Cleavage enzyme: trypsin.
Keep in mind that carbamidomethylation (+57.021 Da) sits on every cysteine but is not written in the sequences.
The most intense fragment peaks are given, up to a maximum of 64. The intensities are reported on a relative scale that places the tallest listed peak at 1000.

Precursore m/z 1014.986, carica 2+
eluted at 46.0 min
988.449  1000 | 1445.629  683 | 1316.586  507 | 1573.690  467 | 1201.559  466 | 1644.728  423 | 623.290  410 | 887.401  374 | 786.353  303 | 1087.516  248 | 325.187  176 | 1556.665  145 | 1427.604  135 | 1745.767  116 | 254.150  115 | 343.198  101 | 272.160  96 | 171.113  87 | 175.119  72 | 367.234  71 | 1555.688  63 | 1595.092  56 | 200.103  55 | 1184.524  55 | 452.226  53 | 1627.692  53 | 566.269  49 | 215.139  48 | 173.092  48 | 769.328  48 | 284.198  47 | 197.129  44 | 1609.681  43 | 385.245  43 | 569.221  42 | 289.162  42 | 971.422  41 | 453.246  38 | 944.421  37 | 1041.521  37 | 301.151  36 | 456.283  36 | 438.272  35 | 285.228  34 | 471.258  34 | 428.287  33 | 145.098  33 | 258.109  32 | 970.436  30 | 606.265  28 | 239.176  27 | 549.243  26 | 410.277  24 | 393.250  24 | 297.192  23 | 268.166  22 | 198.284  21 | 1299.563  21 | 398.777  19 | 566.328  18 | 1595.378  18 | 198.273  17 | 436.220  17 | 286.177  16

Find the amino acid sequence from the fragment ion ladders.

With a charge of 2+, the precursor at m/z 1014.986 amounts to 2027.957 Da as a neutral molecule.

y series | from C-terminus | start H2O + H+ (19.018):
y1 175.119: +156.101 = R
y2 289.162: +114.043 = N
y3 452.226: +163.064 = Y
y4 566.269: +114.043 = N
y5 623.290: +57.021 = G
y6 786.353: +163.063 = Y
y7 887.401: +101.048 = T
y8 988.449: +101.048 = T
y9 1087.516: +99.067 = V
y10 1201.559: +114.043 = N
y11 1316.586: +115.027 = D
y12 1445.629: +129.043 = E
y13 1573.690: +128.061 = Q
y14 1644.728: +71.038 = A
y15 1745.767: +101.039 = T
MH+ exceeds the last y ion by 283.20, corresponding to a stretch of undetermined residues

b ladder (N-terminus first), start = proton (1.007):
b2 171.113: +170.106 = a gap (could be A + V, or G + L/I, in either order)
b3 284.198: +113.085 = L/I
b4 385.245: +101.047 = T
b5 456.283: +71.038 = A
b(n) 1041.521: +585.238 = a stretch of undetermined residues

Partial sequence: <170.106>LTAQEDNVTTYGNYNR. Mass does not tell L from I, so L stands for either.

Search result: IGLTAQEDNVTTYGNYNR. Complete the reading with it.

170.106: IG, 170.106 by calculation
The whole peptide comes to 2027.955 Da, against 2027.957 measured.

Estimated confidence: 0.99
Explained peaks:
988.449	y8
1445.629	y12
1316.586	y11
1573.690	y13
1201.559	y10
1644.728	y14
623.290	y5
887.401	y7
786.353	y6
1087.516	y9
1556.665	y13-NH3
1745.767	y15
254.150	internal GLT-H2O
343.198	internal GLTA
272.160	internal GLT
171.113	b2
175.119	y1
367.234	b4-H2O
1555.688	y13-H2O
200.103	internal AQ
1184.524	y10-NH3
452.226	y3
1627.692	y14-NH3
566.269	y4
215.139	internal LT
173.092	internal TA
769.328	y6-NH3
284.198	b3
197.129	internal LT-H2O
385.245	b4
289.162	y2
971.422	y8-NH3
1041.521	b10
301.151	internal TAQ
456.283	b5
438.272	b5-H2O
428.287	a5
145.098	internal TA-CO
258.109	internal QE
970.436	y8-H2O
606.265	y5-NH3
549.243	y4-NH3
268.166	internal LTA-H2O
1299.563	y11-NH3
566.328	b6-H2O
286.177	internal LTA